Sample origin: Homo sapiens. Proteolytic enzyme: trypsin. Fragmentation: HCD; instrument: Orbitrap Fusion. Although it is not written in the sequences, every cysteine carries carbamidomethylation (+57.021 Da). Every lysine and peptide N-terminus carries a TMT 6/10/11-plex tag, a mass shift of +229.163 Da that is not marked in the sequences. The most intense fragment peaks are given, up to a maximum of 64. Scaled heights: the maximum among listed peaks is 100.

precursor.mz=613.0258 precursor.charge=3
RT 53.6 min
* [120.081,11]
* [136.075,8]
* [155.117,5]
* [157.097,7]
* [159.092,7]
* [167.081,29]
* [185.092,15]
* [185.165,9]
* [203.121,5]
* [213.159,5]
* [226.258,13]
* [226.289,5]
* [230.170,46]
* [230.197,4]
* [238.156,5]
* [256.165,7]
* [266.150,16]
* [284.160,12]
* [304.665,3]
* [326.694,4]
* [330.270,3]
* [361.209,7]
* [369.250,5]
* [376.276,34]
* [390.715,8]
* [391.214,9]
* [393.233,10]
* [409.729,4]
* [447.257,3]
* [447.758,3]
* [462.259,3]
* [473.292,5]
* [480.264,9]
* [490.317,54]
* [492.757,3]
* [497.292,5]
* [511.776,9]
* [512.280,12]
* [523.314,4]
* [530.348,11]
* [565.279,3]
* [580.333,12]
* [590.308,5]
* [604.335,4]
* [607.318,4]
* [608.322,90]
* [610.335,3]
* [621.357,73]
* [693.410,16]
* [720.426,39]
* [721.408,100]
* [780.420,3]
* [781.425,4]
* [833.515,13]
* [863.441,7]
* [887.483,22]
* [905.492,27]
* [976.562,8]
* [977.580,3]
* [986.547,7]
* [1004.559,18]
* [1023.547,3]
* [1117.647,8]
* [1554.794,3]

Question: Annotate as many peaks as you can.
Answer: 136.075 (imm(Y)); 157.097 (int(PS-CO)); 167.081 (int(PS-H2O)); 185.092 (int(PS)); 185.165 (int(VL-CO)); 213.159 (int(VL)); 230.170 (whole tag); 266.150 (int(PSV-H2O)); 284.160 (int(PSV)); 376.276 (y1+); 393.233 (b1+); 462.259 (b2-H2O+); 473.292 (y2-NH3+); 480.264 (b2+); 490.317 (y2+); 580.333 (a3+); 590.308 (b3-H2O+); 604.335 (y3-NH3+); 608.322 (b3+); 621.357 (y3+); 693.410 (a4+); 720.426 (y4+); 721.408 (b4+); 833.515 (y5+); 887.483 (b6-H2O+); 905.492 (b6+); 976.562 (a7+); 986.547 (b7-H2O+); 1004.559 (b7+); 1117.647 (b8+)

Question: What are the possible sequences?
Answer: YSQIPSVLVMNK
Posterior probability: 0.99

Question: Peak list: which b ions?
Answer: b1, b2, b3, b4, b6, b7 and b8.

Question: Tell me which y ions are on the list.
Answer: y1, y2, y3, y4 and y5.

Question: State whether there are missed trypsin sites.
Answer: None present.

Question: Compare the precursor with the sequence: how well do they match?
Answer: Taking 613.0268 as the calculated m/z, the error equals -1.6 ppm.